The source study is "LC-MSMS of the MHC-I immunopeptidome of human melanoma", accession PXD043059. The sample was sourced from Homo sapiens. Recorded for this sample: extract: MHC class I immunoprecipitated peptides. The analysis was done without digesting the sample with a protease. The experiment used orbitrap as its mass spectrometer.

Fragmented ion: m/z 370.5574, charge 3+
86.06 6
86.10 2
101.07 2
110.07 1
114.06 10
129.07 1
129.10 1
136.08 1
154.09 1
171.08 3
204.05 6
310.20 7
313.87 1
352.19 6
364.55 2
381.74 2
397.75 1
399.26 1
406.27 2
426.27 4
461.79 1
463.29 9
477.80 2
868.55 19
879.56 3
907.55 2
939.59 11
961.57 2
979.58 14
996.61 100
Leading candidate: (ac)-AGAGPKRRALA (prob. 0.90)
Mods: acetylation on the N-terminus | Monoisotopic mass: 1108.6465 Da | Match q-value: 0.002 | Order taken from the database: P5-A11
Ion assignments: 86.06 [a1], 86.10 [imm L/I], 101.07 [internal GA-CO], 114.06 [b1], 129.07 [internal GA], 171.08 [b2], 313.87 [y9+++], 364.55 [parent-H2O+++], 397.75 [y7-NH3++], 406.27 [y7++], 426.27 [y8-NH3++], 461.79 [y9-NH3++], 868.55 [y8], 939.59 [y9], 979.58 [y10-NH3], 996.61 [y10]